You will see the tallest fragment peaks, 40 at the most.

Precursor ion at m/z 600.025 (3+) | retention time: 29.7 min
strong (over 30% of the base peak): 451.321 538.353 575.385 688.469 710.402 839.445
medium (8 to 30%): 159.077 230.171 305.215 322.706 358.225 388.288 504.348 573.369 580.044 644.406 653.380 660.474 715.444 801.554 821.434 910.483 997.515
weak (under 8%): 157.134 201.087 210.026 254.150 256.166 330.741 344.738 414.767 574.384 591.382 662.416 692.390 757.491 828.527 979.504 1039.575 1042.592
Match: K[TMTpro]AAIISAEGDSK[TMTpro]
Certainty: moderate, 75%
Could also be: [TMTpro]-KAAIISAEGDSK[TMTpro] (very weak, 25%)
The site of the modification is ambiguous.
Protein: Prohibitin 1 (Phb1, P67778)
Observed mass: 1797.053 Da
Fragment matches (first sequence):
159.077: internal SA
201.087: internal AE
256.166: internal AAI
305.215: whole tag
344.738: b4(2+)
451.321: y1
504.348: b2
538.353: y2
575.385: b3
653.380: y3
660.474: a4
688.469: b4
692.390: y4-18
710.402: y4
801.554: b5
821.434: y5-18
839.445: y5
910.483: y6
979.504: y7-18
997.515: y7

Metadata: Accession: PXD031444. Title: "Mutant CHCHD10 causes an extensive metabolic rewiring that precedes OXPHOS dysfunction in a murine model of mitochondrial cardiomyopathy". Sample origin: Mus musculus. Proteins were subjected to digestion with trypsin. Note that the data were acquired on Orbitrap Fusion Lumos with HCD fragmentation.